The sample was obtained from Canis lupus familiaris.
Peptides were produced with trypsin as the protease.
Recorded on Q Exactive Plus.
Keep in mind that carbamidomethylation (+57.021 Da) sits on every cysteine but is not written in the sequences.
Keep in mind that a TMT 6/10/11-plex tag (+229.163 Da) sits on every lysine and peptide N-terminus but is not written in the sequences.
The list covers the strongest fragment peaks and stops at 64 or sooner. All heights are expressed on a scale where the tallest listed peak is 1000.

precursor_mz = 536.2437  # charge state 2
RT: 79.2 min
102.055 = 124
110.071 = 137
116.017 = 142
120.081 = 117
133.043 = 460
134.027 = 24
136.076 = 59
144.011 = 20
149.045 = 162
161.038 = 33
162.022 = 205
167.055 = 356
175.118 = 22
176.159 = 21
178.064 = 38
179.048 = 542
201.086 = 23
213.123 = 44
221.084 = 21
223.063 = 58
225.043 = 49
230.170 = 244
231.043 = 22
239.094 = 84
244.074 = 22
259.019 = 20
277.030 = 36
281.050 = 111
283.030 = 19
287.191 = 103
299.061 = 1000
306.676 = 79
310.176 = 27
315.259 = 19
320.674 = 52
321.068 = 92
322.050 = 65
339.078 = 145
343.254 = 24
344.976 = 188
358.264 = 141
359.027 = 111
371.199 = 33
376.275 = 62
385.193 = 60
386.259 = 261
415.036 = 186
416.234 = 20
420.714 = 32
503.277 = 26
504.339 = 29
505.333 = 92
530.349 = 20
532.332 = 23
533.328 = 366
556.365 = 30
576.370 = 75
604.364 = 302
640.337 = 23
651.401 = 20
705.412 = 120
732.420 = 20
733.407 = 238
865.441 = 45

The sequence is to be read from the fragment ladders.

From precursor m/z 536.2437 and charge 2+, the neutral mass comes to 1070.473 Da.

b-ion ladder, read starting at the N-terminus, from a single proton (1.007):
b1 287.191: +286.184 = G with the terminal +229.16
b2 386.259: +99.068 = V
b3 533.328: +147.069 = F
b4 604.364: +71.036 = A
b5 733.407: +129.043 = E
Last b -> MH+ - H2O (whole peptide): 320.06 = tentatively C(+57.02) + C(+57.02)

That gives GVFAE{320.06}; these steps do not settle the rest.

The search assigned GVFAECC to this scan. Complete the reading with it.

320.06 Da is C[Carbamidomethyl]C[Carbamidomethyl], whose residues add up to 320.061.
The whole peptide comes to 1070.473 Da, against 1070.473 measured.

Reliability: 99%
Identified fragments:
mz,ion
102.055,imm. E
120.081,imm. F
133.043,imm. C(cam)
161.038,y1-H2O
179.048,y1
230.170,tag ion
287.191,b1
321.068,y2-H2O
339.078,y2
358.264,a2
386.259,b2
505.333,a3
533.328,b3
576.370,a4
604.364,b4
705.412,a5
733.407,b5